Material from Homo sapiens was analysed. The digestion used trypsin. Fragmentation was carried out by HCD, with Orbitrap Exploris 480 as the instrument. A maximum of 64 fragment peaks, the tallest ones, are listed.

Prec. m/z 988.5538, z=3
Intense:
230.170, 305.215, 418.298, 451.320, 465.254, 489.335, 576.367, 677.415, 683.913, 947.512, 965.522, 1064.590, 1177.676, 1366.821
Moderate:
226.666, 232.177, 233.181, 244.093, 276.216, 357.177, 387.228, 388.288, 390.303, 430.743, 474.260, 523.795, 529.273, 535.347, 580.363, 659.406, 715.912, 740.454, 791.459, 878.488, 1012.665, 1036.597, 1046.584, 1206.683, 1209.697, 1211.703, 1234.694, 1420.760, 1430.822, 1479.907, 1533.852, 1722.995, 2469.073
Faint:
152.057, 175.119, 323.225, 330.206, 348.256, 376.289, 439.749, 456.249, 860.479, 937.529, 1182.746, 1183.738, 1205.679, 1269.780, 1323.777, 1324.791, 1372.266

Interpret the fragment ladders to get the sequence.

A precursor at m/z 988.5538 with charge 3+ means a neutral mass of 2962.640 Da.

We read the y series from the C-terminus, starting from water plus a proton (19.018):
y1 451.320: +432.302 = K(+304.21)
y2 580.363: +129.043 = E
y3 1012.665: +432.302 = K(+304.21)
y? 1430.822: +418.157 = a gap of unknown composition
Last y -> MH+ (whole peptide): 1532.82 = a gap of unknown composition

b ions: N-terminus first, starting mass one proton (1.007):
b1 418.298: +417.291 = L/I with the terminal +304.21
b2 489.335: +71.037 = A
b3 576.367: +87.032 = S
b4 677.415: +101.048 = T
b5 791.459: +114.044 = N
b6 878.488: +87.029 = S
b7 965.522: +87.034 = S
b8 1064.590: +99.068 = V
b9 1177.676: +113.086 = L/I
b10 1234.694: +57.018 = G
b? 1420.760: +186.066 = perhaps W, or A + D, or E + G (order unknown)
b? 1533.852: +113.092 = L/I

What the steps support is (tmtpro)-LASTNSSVLG<gap 186.066>L<gap 418.157>K(tmtpro)EK(tmtpro); they leave the rest open. Read L as L or I.

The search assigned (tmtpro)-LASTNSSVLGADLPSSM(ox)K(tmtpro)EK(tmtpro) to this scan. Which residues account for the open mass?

Gap 186.066 -> AD (186.064)
Gap 418.157 -> PSSM(ox) (418.152)
The whole peptide comes to 2962.647 Da, against 2962.640 measured.

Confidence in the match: 0.99
Peak labels: 451.320 -> y1, 580.363 -> y2, 1012.665 -> y3, 1430.822 -> y7, 715.912 -> y7++, 418.298 -> b1, 489.335 -> b2, 576.367 -> b3, 677.415 -> b4, 791.459 -> b5, 878.488 -> b6, 965.522 -> b7, 1064.590 -> b8, 1177.676 -> b9, 1234.694 -> b10, 1420.760 -> b12, 1533.852 -> b13, 1366.821 -> y7-CH4SO, 683.913 -> y7-CH4SO++, 1479.907 -> y8-CH4SO, 1722.995 -> y11-CH4SO, 659.406 -> b4-H2O, 860.479 -> b6-H2O, 947.512 -> b7-H2O, 1046.584 -> b8-H2O, 390.303 -> a1, 937.529 -> a7, 1036.597 -> a8, 244.093 -> internal-GAD, 357.177 -> internal-LGAD, 305.215 -> tag ion